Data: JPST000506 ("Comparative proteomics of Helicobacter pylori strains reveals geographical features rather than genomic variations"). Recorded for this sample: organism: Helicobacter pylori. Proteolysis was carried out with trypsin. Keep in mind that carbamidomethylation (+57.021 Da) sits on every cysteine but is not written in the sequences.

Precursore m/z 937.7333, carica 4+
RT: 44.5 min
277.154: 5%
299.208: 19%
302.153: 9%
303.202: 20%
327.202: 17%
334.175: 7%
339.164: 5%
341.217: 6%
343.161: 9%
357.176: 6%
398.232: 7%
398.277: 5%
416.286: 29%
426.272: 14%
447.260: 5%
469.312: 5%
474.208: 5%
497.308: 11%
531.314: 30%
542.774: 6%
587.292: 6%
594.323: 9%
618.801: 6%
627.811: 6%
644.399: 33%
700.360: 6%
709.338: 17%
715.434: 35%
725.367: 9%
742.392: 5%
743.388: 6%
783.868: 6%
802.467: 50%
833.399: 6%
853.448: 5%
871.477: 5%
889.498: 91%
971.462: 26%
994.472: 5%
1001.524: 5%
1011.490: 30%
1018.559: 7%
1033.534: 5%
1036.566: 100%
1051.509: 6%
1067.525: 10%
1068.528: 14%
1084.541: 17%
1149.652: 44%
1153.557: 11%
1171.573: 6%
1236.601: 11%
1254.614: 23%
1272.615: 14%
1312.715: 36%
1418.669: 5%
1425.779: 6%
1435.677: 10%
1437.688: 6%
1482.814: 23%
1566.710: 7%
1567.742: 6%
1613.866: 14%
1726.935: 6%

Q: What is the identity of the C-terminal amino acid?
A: That is lysine (K).

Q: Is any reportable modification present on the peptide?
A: No, nothing to report.

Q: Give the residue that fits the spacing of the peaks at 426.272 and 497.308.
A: The difference is 71.036, which corresponds to alanine (A), residue mass 71.037.

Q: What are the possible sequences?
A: VGGIVANMNDLSTYMVENLLMGLYLFSSALDLGVK (99%)

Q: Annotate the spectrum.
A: [(277.154, "internal LY"), (299.208, "a4"), (302.153, "internal LMG"), (303.202, "y3"), (327.202, "b4"), (334.175, "internal GLY"), (339.164, "internal ENL-18"), (341.217, "internal NLL"), (343.161, "internal NDL"), (357.176, "internal ENL"), (398.277, "y4-18"), (416.286, "y4"), (426.272, "b5"), (447.260, "internal GLYL"), (469.312, "a6"), (497.308, "b6"), (531.314, "y5"), (594.323, "b7-17"), (644.399, "y6"), (715.434, "y7"), (725.367, "b8-17"), (742.392, "b8"), (802.467, "y8"), (871.477, "y9-18"), (889.498, "y9"), (971.462, "b10"), (1018.559, "y10-18"), (1036.566, "y10"), (1067.525, "b11-17"), (1084.541, "b11"), (1149.652, "y11"), (1153.557, "b12-18"), (1171.573, "b12"), (1254.614, "b13-18"), (1272.615, "b13"), (1312.715, "y12"), (1418.669, "b14-17"), (1435.677, "b14"), (1482.814, "y14"), (1566.710, "b15"), (1613.866, "y15"), (1726.935, "y16")]

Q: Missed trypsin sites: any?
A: No missed cleavages.

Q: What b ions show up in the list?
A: b4, b5, b6, b8, b10, b11, b12, b13, b14 and b15.